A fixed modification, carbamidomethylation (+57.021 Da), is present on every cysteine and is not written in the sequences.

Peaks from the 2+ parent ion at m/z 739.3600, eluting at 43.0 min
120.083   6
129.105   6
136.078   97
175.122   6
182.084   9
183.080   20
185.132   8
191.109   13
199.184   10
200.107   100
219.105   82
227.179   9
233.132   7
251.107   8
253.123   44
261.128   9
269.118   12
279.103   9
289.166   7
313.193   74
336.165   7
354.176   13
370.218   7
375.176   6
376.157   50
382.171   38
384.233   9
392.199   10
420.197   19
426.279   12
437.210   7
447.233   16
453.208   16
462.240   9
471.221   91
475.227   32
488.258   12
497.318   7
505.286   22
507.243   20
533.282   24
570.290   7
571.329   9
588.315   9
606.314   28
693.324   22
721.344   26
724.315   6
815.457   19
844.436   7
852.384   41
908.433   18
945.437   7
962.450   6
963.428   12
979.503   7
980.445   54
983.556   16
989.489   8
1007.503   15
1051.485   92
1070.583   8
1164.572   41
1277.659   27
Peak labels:
175.122 → y1 +R
289.166 → y3 +GG
507.243 → y5 +SM
606.314 → y6 +V
721.344 → y7 +D
852.384 → y8 +M
980.445 → y9 +Q
1051.485 → y10 +A
1164.572 → y11 +L
1277.659 → y12 +L
200.107 → b2 +AQ
313.193 → b3 +L
426.279 → b4 +L
497.318 → b5 +A
963.428 → y9-NH3
183.080 → b2-NH3
375.176 → int. VSMG
Likeliest peptide: AQLLAQMDVSMGGR with an M+1 precursor, 0.90
Mods: none | Theoretical neutral mass: 1475.7225 Da | Bond coverage: 10 of 13 | Source protein: ATP-dependent zinc metalloprotease YME1L1 (YME1L1, Q96TA2) | Organism: Homo sapiens | Residues the ladder does not order: A1-Q2, S10-M11

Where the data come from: Organism(s): Homo sapiens. The protein sample was treated with trypsin for digestion. For these spectra the fragmentation method was HCD.